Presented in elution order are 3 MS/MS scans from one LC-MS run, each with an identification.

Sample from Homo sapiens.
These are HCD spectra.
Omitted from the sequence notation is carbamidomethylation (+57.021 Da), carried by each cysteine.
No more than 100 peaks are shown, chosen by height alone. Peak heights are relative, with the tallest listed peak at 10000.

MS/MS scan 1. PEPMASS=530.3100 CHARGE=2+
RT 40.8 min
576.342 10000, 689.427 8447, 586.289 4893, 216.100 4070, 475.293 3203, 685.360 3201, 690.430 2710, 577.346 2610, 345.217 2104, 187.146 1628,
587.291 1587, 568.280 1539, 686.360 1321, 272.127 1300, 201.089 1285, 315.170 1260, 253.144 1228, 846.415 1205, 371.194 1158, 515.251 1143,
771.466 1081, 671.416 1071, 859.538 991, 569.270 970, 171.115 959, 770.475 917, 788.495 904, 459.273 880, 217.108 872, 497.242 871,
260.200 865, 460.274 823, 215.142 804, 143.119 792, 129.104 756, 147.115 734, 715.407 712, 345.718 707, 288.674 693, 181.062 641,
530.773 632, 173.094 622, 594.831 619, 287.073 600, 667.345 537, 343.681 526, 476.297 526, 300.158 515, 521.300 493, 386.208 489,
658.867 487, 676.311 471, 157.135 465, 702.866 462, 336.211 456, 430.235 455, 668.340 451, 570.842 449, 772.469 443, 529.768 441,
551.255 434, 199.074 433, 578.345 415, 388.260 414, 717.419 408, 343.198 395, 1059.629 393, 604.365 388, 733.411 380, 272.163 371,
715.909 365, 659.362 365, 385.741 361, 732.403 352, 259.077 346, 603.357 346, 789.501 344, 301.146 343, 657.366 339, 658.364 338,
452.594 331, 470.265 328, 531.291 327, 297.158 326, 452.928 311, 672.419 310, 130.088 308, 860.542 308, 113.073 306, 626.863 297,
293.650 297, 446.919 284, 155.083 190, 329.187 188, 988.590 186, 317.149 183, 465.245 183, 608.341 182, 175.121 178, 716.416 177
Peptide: AEAVLTSQLK
Confidence: near certain, 99%
Molecular formula: C46H82N12O16 | Bonds covered: 8 of 9 | Protein: Histidine--tRNA ligase, mitochondrial (HARS2, P49590) | Taxon: Homo sapiens
Assignments: y1-H2O (129.104); y1-NH3 (130.088); internal AV-CO (143.119); y1 (147.115); internal AV (171.115); a2 (173.094); internal LT-CO (187.146); b2 (201.089); internal LT (215.142); internal SQ (216.100); y2 (260.200); b3 (272.127); y5++ (288.674); internal EAV (300.158); internal TSQ (317.149); internal SQL (329.187); y6-H2O++ (336.211); y6++ (345.217); y6++ M+1 (345.718); b4 (371.194); y3 (388.260); internal LTSQ (430.235); y4 (475.293); y4 M+1 (476.297); y5 (576.342); y5 M+1 (577.346); y5 M+2 (578.345); y6-H2O (671.416); y6-H2O M+1 (672.419); y6 (689.427); y6 M+1 (690.430); y7-NH3 (771.466); y7-NH3 M+1 (772.469); y7 (788.495); y7 M+1 (789.501); y8 (859.538); y8 M+1 (860.542)

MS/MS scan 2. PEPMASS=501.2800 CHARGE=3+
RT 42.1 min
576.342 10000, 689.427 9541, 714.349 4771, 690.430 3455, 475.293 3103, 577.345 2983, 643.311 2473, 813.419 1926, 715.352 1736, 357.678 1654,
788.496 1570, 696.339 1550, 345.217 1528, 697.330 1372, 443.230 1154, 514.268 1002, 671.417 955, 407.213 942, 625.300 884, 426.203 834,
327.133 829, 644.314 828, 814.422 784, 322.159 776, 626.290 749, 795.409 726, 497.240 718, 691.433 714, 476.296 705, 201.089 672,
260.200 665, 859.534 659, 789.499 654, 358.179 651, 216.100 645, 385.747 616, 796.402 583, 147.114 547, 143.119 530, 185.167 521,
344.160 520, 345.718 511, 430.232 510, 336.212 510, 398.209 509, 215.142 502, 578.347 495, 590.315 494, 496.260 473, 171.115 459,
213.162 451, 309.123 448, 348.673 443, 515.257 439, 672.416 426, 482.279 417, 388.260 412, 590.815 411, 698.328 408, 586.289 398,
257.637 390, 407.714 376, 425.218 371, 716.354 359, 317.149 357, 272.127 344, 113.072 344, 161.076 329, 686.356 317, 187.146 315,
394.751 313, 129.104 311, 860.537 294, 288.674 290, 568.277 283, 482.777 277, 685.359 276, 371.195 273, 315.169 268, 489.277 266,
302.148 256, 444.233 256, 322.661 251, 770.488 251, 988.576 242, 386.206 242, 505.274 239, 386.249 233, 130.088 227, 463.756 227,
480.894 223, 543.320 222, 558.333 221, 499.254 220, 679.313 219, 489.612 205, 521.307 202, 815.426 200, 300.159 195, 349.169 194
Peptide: QSQVAEAVLTSQLK
Confidence: near certain, 99%
Molecular formula: C64H112N18O23 | Bonds covered: 12 of 13 | Protein: Histidine--tRNA ligase, mitochondrial (HARS2, P49590) | Taxon: Homo sapiens
Assignments: y1-H2O (129.104); y1-NH3 (130.088); internal VA-CO (143.119); y1 (147.114); internal VA (171.115); internal VL-CO (185.167); internal LT-CO (187.146); internal AE (201.089); internal VL (213.162); internal LT (215.142); b2 (216.100); y2 (260.200); internal AEA (272.127); y5++ (288.674); internal VAE (300.159); internal SQV (315.169); internal TSQ (317.149); b3-NH3 (327.133); y6-H2O++ (336.212); b3 (344.160); y6++ (345.217); y6++ M+1 (345.718); internal VAEA (371.195); y7-H2O++ (385.747); internal SQVA (386.206); y7-H2O++ M+1 (386.249); y3 (388.260); y7++ (394.751); b4-H2O (425.218); b4-NH3 (426.203); internal LTSQ (430.232); b4 (443.230); b4 M+1 (444.233); y4 (475.293); y4 M+1 (476.296); b5-H2O (496.260); b5-NH3 (497.240); b5 (514.268); y10-H2O++ (521.307); y5-H2O (558.333); y5 (576.342); y5 M+1 (577.345); y5 M+2 (578.347); b6-H2O (625.300); b6-NH3 (626.290); b6 (643.311); b6 M+1 (644.314); y6-H2O (671.417); y6-H2O M+1 (672.416); a7 (686.356); y6 (689.427); y6 M+1 (690.430); y6 M+2 (691.433); b7-H2O (696.339); b7-NH3 (697.330); b7-NH3 M+1 (698.328); b7 (714.349); b7 M+1 (715.352); b7 M+2 (716.354); y7-H2O (770.488); y7 (788.496); y7 M+1 (789.499); b8-H2O (795.409); b8 (813.419); b8 M+1 (814.422); b8 M+2 (815.426); y8 (859.534); y8 M+1 (860.537); y9 (988.576)

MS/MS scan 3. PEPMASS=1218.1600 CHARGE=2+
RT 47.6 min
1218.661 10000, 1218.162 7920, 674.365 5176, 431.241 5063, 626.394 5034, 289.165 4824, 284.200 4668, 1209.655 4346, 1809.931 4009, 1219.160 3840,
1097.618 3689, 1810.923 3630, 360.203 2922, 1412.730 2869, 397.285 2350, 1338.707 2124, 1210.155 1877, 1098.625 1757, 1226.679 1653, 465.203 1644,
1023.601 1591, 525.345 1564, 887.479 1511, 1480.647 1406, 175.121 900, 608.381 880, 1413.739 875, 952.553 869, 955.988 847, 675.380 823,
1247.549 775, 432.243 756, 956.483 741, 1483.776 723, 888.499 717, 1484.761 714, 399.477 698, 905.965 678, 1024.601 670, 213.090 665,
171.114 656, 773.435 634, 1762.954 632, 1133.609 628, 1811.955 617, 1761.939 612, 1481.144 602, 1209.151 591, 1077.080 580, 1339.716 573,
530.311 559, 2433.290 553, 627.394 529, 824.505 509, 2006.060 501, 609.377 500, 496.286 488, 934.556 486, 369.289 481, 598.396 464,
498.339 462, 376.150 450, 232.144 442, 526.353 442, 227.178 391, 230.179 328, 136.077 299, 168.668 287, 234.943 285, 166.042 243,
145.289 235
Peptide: AVLLQTPTQAGEEPLNVGSVAAGGR
Confidence: near certain, 99%
Molecular formula: C104H175N31O36 | Bonds covered: 18 of 24 | Protein: Histidine--tRNA ligase, mitochondrial (HARS2, P49590) | Taxon: Homo sapiens
Assignments: b2 (171.114); y1 (175.121); internal LL (227.178); y2 (232.144); b3 (284.200); y3 (289.165); y4 (360.203); a4 (369.289); b4 (397.285); y5 (431.241); y5 M+1 (432.243); b5 (525.345); b5 M+1 (526.353); y6 (530.311); a6 (598.396); b6-H2O (608.381); b6 (626.394); b6 M+1 (627.394); y8 (674.365); y9 (773.435); y10 (887.479); b9 (952.553); y20++ (955.988); y20++ M+1 (956.483); b10 (1023.601); b10 M+1 (1024.601); y12 (1097.618); y12 M+1 (1098.625); prec-H2O++ (1209.151); b12 (1209.655); prec++ (1218.162); prec++ M+1 (1218.661); prec++ M+2 (1219.160); b13 (1338.707); b13 M+1 (1339.716); y15 (1412.730); y15 M+1 (1413.739); y16 (1483.776); y19 (1809.931); y19 M+1 (1810.923)